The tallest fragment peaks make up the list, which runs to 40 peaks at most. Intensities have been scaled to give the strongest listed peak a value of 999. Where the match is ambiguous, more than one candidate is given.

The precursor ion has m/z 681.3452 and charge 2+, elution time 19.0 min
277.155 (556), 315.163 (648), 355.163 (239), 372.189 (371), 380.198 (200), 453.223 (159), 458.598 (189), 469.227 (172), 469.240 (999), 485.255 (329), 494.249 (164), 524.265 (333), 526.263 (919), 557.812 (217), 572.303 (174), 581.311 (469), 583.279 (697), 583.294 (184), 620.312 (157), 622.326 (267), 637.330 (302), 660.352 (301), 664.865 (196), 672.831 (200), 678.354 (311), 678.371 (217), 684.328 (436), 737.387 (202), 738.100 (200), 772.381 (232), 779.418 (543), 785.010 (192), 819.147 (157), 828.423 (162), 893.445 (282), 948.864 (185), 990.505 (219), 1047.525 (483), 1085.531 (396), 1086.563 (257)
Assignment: YLKSWTGGPGPQA, probability 99%
PTMs: none | Molecular formula: C63H92N16O18 | Calculated mass: 1360.6776 Da | Cleavages seen: 7 of 12 | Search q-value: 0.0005 | Protein: Gene model 561, (NCBI) (Smim26, Q3V460) | Protein's organism: Mus musculus | Order not shown by the fragments: Y1-L2, K3-W5, P11-A13
Labelled peaks: b2 = 277.16; y3 = 315.16; y4-NH3 = 355.16; y4 = 372.19; y5 = 469.24; b10^2 = 524.27; y6 = 526.26; y7 = 583.28; b5-H2O = 660.35; parent-NH3^2 = 672.83; b5 = 678.35; y8 = 684.33; b6 = 779.42; b8 = 893.45; b9 = 990.51; b10 = 1047.53; y11 = 1085.53

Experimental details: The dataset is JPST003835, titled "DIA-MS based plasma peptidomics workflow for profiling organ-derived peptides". The sample is from Mus musculus. Recorded for this sample: material: kidney; extract: endogenous peptide extract. The peptides under study were measured in the absence of a protease digestion step. MS instrument: timsTOF HT.